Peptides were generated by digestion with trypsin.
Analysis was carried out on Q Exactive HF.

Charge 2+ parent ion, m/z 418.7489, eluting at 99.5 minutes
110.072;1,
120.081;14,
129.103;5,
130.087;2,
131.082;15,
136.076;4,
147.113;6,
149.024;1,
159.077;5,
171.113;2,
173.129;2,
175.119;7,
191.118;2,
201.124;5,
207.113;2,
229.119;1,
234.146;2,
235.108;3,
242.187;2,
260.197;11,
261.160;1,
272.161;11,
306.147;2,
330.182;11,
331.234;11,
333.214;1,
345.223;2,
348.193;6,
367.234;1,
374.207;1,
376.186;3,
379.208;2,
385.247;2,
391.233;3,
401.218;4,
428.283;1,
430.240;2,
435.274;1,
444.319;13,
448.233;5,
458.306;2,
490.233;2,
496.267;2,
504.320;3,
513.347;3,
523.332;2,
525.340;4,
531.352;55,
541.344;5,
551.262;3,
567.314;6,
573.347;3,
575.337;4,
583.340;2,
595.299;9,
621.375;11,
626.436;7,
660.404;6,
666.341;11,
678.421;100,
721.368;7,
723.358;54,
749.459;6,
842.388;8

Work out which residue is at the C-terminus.
That is lysine (K).

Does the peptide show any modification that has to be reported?
The answer is no.

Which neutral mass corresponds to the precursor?
(m/z − 1.00728) × 2 = 835.483 Da.

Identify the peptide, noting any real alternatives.
SAFSLALK
Conf.: 99%

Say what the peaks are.
120.08 is imm F; 129.10 is y(1)-H2O; 130.09 is y(1)-NH3; 131.08 is a(2); 147.11 is y(1); 159.08 is b(2); 173.13 is SL-CO internal; 201.12 is SL internal; 207.11 is FS-CO internal; 235.11 is FS internal; 242.19 is y(2)-H2O; 260.20 is y(2); 272.16 is SLA internal; 306.15 is b(3); 330.18 is FSL-H2O internal; 331.23 is y(3); 348.19 is FSL internal; 385.25 is SLAL internal; 444.32 is y(4); 531.35 is y(5); 660.40 is y(6)-H2O; 678.42 is y(6); 749.46 is y(7)